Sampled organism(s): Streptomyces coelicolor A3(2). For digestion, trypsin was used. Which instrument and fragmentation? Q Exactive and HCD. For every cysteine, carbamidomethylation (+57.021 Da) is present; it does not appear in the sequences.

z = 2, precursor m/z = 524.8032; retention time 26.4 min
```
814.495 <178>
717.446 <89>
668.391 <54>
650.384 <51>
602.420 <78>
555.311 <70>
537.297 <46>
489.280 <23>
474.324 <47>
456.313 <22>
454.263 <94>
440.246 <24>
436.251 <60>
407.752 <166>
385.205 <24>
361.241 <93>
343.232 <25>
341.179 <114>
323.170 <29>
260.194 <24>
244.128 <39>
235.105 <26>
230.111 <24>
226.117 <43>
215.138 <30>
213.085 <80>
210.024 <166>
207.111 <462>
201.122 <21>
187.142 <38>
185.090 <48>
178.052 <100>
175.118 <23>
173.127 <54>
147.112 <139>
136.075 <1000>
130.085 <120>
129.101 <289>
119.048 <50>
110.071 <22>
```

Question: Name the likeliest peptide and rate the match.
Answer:
1) AYPDKITIK (secure)

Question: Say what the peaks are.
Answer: 129.101 is y1-H2O+; 130.085 is y1-NH3+; 136.075 is imm(Y); 147.112 is y1+; 185.090 is int. PD-CO; 187.142 is int. IT-CO; 207.111 is a2+; 213.085 is int. PD; 215.138 is int. IT; 235.105 is b2+; 244.128 is int. DK; 260.194 is y2+; 341.179 is int. PDK; 343.232 is y3-H2O+; 361.241 is y3+; 407.752 is y7++; 454.263 is int. PDKI; 456.313 is y4-H2O+; 474.324 is y4+; 489.280 is y8++; 555.311 is int. PDKIT; 602.420 is y5+; 668.391 is int. PDKITI; 717.446 is y6+; 814.495 is y7+

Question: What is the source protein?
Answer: Oligopeptide-binding lipoprotein (SCO5477, O86572), residues 279 to 287.